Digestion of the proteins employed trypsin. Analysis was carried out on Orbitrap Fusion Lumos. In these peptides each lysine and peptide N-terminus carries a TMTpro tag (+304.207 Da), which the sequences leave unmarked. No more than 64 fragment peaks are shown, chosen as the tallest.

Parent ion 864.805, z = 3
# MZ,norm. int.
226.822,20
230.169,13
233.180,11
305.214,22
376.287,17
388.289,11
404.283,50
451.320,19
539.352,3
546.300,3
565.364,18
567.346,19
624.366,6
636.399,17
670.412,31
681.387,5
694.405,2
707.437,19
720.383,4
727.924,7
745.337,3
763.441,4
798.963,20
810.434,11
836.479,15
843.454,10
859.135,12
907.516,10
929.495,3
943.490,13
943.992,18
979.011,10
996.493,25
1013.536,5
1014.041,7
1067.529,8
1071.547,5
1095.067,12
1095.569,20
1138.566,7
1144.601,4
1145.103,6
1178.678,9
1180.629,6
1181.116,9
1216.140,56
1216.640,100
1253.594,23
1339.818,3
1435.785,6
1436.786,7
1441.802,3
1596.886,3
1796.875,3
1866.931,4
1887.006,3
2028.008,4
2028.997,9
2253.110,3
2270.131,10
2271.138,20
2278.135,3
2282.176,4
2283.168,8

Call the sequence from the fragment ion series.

The precursor at m/z 864.805, charge 3+, has a neutral mass of 2591.393 Da.

Series: y; read from: C-terminus; start: water plus a proton (19.018):
y1 451.320: +432.302 = K(+304.21)
y2 565.364: +114.044 = N
y3 636.399: +71.035 = A
y4 707.437: +71.038 = A
y5 836.479: +129.042 = E
y6 907.516: +71.037 = A
y7 1339.818: +432.302 = K(+304.21)
Last y ion to MH+: 1252.58 = residues not identified by this step

Reading the b ions from the N-terminus, with a proton (1.007) as the start:
b1 404.283: +403.276 = V with the terminal +304.21
b2 567.346: +163.063 = Y
b3 624.366: +57.020 = G
b4 681.387: +57.021 = G
b5 810.434: +129.047 = E
b7 996.493: +186.059 = perhaps A + D, or E + G (order unknown)
b8 1067.529: +71.036 = A
b9 1138.566: +71.037 = A
b10 1253.594: +115.028 = D

Partial sequence: VYGGE<186.059>AADKAEAANK.

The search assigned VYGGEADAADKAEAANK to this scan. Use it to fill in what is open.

AD weighs 186.064, for the gap of 186.059.
Peptide mass: 2591.401 Da (calculated).

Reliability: 0.99
Peak annotations: b1 = 404.28; y7++ = 670.41; b7 = 996.49; b10 = 1253.59; cleaved tag = 305.21; y16++ M+1 = 1095.57; y10++ = 798.96; b2 = 567.35; y1 = 451.32; y4 = 707.44; b13++ M+1 = 943.99; y2 = 565.36; a1 = 376.29; y3 = 636.40; y5 = 836.48; b13++ = 943.49; precursor-NH3+++ = 859.14; y16++ = 1095.07; b5 = 810.43; b14++ = 979.01; b11++ = 843.45; y6 = 907.52; b8 = 1067.53; y15++ M+1 = 1014.04; b9 = 1138.57; y8++ = 727.92; b3 = 624.37; b4 = 681.39; b16++ = 1071.55; y15++ = 1013.54; y9++ = 763.44; y7 = 1339.82; a2 = 539.35